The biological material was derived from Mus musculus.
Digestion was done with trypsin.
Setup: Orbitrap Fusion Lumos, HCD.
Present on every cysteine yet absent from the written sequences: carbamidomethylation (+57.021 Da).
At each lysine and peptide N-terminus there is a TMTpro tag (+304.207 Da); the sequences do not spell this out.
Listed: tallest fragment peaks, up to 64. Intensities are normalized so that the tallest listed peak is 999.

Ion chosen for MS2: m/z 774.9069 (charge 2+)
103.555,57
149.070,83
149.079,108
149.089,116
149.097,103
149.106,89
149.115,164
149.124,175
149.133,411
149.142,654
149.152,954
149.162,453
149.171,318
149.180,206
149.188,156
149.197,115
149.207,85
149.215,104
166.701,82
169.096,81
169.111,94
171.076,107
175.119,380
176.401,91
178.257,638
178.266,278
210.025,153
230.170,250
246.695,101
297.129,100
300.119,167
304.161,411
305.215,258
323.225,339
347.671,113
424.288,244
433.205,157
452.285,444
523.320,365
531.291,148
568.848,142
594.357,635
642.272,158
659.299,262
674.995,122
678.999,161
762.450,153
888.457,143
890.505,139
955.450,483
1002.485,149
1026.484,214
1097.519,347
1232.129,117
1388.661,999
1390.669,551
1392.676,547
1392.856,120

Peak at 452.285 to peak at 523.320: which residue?
The difference is 71.035, which corresponds to alanine (A), residue mass 71.037.

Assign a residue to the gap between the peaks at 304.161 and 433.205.
Peak-to-peak difference 129.044; matches glutamate (E), residue mass 129.043.

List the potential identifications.
FAAPAQPEEER (confidence 99%)

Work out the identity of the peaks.
175.119 y1; 304.161 y2; 433.205 y3; 659.299 y5; 955.450 y8; 1026.484 y9; 1097.519 y10; 452.285 b1; 523.320 b2; 594.357 b3; 762.450 b5; 890.505 b6; 642.272 y5-NH3; 424.288 a1; 305.215 tag ion

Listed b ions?
b1, b2, b3, b5 and b6.

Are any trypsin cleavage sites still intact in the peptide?
None were missed.

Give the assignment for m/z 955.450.
m/z 955.450, ion y8, the last 8 residues (PAQPEEER), charge 1+.

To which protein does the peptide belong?
Microtubule-associated protein 2 (Map2, P20357), residues 1317 to 1327.